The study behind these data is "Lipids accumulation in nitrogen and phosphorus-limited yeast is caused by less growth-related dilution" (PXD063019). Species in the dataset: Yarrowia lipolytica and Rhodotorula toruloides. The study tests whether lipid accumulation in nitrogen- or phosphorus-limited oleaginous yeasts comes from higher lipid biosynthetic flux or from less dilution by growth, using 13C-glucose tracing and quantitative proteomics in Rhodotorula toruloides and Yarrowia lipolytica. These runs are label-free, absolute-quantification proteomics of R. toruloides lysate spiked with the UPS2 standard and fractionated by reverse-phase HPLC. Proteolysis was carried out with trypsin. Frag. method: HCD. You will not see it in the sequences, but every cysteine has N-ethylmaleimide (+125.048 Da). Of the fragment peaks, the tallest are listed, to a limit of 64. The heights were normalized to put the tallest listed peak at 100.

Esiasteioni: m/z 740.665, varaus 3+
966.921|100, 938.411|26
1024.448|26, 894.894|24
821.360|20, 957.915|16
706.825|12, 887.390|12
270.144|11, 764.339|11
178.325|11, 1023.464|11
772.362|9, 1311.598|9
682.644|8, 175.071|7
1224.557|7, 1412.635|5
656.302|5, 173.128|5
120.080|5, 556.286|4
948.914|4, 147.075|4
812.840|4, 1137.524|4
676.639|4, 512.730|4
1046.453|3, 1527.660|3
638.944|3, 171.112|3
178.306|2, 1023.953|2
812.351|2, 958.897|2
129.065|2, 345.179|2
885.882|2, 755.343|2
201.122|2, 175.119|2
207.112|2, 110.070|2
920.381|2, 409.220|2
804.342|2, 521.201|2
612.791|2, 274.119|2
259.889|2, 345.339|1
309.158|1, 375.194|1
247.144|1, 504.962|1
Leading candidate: SSIGSFNDTSSIHDSEFSFR
Probability: 0.99
Theoretical neutral mass: 2218.9767 Da; Explained intensity: 88%; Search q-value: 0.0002; Residues whose order the peaks leave open: S15-E16, S18-F19
Fragment ions:
966.921 y17²⁺
938.411 y16²⁺
1024.448 y8
894.894 y15²⁺
821.360 y14²⁺
957.915 y17-H2O²⁺
706.825 y12²⁺
887.390 y7
270.144 b3-H2O
764.339 y13²⁺
1023.464 y18²⁺
772.362 y6
1311.598 y11
682.644 y18³⁺
175.071 b2
1224.557 y10
1412.635 y12
656.302 y11²⁺
173.128 int SI-CO
120.080 immonium F
556.286 y4
147.075 a2
812.840 y14-NH3²⁺
1137.524 y9
512.730 y8²⁺
1527.660 y13
171.112 int IG
812.351 y14-H2O²⁺
345.179 b4
885.882 y15-H2O²⁺
755.343 y6-NH3
201.122 int SI
175.119 y1
110.070 immonium H
409.220 y3
612.791 y10²⁺